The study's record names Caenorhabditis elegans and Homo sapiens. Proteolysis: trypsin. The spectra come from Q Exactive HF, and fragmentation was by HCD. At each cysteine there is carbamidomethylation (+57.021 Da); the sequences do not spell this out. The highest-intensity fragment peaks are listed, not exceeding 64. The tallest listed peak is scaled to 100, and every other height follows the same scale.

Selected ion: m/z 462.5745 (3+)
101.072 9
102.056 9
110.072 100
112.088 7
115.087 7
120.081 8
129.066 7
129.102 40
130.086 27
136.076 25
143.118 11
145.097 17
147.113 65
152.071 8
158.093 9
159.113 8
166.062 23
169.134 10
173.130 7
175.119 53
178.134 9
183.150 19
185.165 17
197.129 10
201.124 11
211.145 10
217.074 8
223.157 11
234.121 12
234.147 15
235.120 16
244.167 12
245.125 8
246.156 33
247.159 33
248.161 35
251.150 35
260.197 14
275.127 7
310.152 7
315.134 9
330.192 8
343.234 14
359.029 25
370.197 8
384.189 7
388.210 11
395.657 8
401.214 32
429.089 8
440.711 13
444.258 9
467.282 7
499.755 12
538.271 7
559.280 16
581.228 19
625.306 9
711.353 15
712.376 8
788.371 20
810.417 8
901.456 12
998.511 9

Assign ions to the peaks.
175.119 = y1, 401.214 = y3, 538.271 = y4, 625.306 = y5, 788.371 = y6, 901.456 = y7, 998.511 = y8, 499.755 = y8++, 251.150 = b2, 388.210 = b3, 158.093 = y1-NH3, 384.189 = y3-NH3, 559.280 = y9-H2O++, 370.197 = b3-H2O, 223.157 = a2, 102.056 = imm E, 110.072 = imm H, 112.088 = imm R-NH3, 136.076 = imm Y

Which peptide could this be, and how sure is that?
{"LHHPLYSHPER": "very high"}